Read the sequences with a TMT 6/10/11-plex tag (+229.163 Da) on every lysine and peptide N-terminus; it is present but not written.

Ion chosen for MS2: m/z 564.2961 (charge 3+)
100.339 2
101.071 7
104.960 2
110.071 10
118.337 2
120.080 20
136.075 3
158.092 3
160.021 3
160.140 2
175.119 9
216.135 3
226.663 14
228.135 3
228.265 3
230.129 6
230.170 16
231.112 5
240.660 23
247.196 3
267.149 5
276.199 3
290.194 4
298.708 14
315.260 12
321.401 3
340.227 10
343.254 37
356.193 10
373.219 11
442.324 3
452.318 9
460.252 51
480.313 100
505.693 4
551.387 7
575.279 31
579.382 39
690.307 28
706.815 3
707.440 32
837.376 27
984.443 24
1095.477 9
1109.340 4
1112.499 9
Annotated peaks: y1 +R = 175.119, y3 +PT = 373.219, y4 +S = 460.252, y5 +D = 575.279, y6 +D = 690.307, y7 +F = 837.376, y8 +F = 984.443, y9 +Q = 1112.499, b1 +I = 343.254, b2 +H = 480.313, b2++ = 240.660, b3 +V = 579.382, b3++ = 290.194, b4 +Q = 707.440, y1-NH3 = 158.092, y3-NH3 = 356.193, y9-NH3 = 1095.477, a1 = 315.260, a2 = 452.318, a3 = 551.387, int VQ = 228.135, immonium Q = 101.071, immonium H = 110.071, immonium F = 120.080, whole tag = 230.170
Possible peptides:
* IHVQFFDDSPTR, 0.99
Calculated mass: 1689.8678 Da
Precursor error: -0.8 ppm
Explained intensity: 85%
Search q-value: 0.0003

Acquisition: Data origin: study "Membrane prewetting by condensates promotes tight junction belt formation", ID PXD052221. Species sampled: Canis lupus familiaris. Recorded for this sample: strain: MDCK-II. The sample was digested using trypsin. The experiment used Orbitrap Fusion Lumos as its mass spectrometer.